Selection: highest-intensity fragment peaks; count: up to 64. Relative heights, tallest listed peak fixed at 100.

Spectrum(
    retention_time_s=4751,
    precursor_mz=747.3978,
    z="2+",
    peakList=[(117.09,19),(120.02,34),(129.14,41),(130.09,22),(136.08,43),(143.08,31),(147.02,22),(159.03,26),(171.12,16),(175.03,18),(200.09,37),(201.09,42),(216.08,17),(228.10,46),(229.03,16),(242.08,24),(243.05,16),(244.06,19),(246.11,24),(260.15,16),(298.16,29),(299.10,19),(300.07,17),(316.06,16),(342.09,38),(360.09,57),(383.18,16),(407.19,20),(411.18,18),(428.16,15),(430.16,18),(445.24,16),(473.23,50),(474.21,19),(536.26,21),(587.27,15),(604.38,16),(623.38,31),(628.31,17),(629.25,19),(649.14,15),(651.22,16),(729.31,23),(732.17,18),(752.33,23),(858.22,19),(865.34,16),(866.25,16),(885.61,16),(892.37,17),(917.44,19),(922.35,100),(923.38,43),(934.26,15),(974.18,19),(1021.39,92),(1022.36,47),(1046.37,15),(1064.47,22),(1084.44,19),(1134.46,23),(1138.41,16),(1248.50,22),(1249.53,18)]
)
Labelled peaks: 147.02 [y1]; 260.15 [y2]; 407.19 [y3]; 536.26 [y4]; 651.22 [y5]; 752.33 [y6]; 865.34 [y7]; 922.35 [y8]; 1021.39 [y9]; 1134.46 [y10]; 1248.50 [y11]; 246.11 [b2]; 360.09 [b3]; 473.23 [b4]; 629.25 [b6]; 129.14 [y1-H2O]; 242.08 [y2-H2O]; 228.10 [b2-H2O]; 342.09 [b3-H2O]; 117.09 [a1]; 445.24 [a4]; 120.02 [F immonium]; 474.21 [b4 13C]; 923.38 [y8 13C]; 1022.36 [y9 13C]; 1249.53 [y11 13C]
Peptide candidates:
1. (+57.02)-STNIVGLTDEFIK | 75%
Neutral mass: 1492.781 Da

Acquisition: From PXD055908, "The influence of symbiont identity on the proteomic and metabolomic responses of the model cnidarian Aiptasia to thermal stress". Source organism: Exaiptasia diaphana. The sample: material: host tissue fraction (symbionts removed). Protease: trypsin. The fragmentation method was HCD, and the measurements were made on Orbitrap Fusion Lumos. Fragments were measured at unit resolution, so match them within 0.5 m/z.